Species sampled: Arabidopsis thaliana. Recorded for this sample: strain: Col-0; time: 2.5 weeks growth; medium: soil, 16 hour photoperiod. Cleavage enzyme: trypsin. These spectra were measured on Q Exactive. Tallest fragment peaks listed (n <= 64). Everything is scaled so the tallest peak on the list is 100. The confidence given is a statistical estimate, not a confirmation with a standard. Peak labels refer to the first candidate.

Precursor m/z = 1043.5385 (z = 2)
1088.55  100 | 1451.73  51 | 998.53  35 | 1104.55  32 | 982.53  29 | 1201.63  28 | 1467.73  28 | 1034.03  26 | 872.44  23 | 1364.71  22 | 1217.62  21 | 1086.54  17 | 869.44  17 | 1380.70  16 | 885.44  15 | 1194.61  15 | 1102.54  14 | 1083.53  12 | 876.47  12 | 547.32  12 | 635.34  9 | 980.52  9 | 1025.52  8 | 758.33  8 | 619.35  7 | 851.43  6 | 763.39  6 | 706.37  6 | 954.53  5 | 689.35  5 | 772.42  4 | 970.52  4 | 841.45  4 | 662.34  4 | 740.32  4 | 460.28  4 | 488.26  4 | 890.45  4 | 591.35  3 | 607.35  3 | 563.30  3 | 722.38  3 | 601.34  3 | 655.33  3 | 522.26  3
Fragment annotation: 460.28 -> y4+, 547.32 -> y5+ +S, 662.34 -> y6+ +D, 763.39 -> y7+ +T, 876.47 -> y8+ +L, 1104.55 -> y10+ +P[Oxidation]D, 1217.62 -> y11+ +L, 1380.70 -> y12+ +Y, 1467.73 -> y13+ +S, 619.35 -> b5+, 706.37 -> b6+ +S, 869.44 -> b7+ +Y, 982.53 -> b8+ +L, 1086.54 -> y10-H2O+, 488.26 -> b4-H2O+, 601.34 -> b5-H2O+, 689.35 -> b6-NH3+, 851.43 -> b7-H2O+, 591.35 -> a5+, 841.45 -> a7+, 954.53 -> a8+
Best candidate: KFETLSYLP[Oxidation]DLTDSELAK (0.40) / something else (0.60)